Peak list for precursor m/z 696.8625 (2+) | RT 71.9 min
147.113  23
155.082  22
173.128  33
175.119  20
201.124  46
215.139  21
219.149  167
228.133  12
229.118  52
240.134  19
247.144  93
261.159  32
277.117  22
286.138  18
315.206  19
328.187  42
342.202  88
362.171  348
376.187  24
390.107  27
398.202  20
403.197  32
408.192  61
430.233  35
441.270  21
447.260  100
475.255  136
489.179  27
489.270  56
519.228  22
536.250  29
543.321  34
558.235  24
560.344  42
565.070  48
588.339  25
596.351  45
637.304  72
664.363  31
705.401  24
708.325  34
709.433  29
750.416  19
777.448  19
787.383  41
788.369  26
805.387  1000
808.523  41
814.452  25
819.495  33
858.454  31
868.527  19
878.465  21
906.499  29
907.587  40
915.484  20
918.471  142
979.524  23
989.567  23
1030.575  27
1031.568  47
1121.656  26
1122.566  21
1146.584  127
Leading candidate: FVDLLPATQC[Carbamidomethyl]TK
ID confidence: near certain
Calculated mass: 1391.7119 Da; Precursor error: -1.0 ppm; Intensity explained: 69%; Bonds covered: 7 of 11; Protein: N-alpha-acetyltransferase 25, NatB auxiliary subunit (NAA25, Q14CX7); Taxon: Homo sapiens; Order not shown by the fragments: F1-V2, P6-T8, C10-T11
Peaks accounted for: 147.113 (y(1)), 201.124 (internal-DL-CO), 219.149 (a(2)), 229.118 (internal-DL), 247.144 (b(2)), 328.187 (internal-VDL), 342.202 (internal-DLL), 362.171 (b(3)), 398.202 (internal-PATQ), 403.197 (y(7)^2+), 408.192 (y(3)), 441.270 (internal-VDLL), 447.260 (a(4)), 475.255 (b(4)), 519.228 (y(4)-NH3), 536.250 (y(4)), 558.235 (internal-PATQC[Carbamidomethyl]), 560.344 (a(5)), 588.339 (b(5)), 787.383 (y(7)-H2O), 805.387 (y(7)), 918.471 (y(8)), 1146.584 (y(10))

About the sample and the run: Taxonomy: Homo sapiens. Precursors were fragmented using HCD.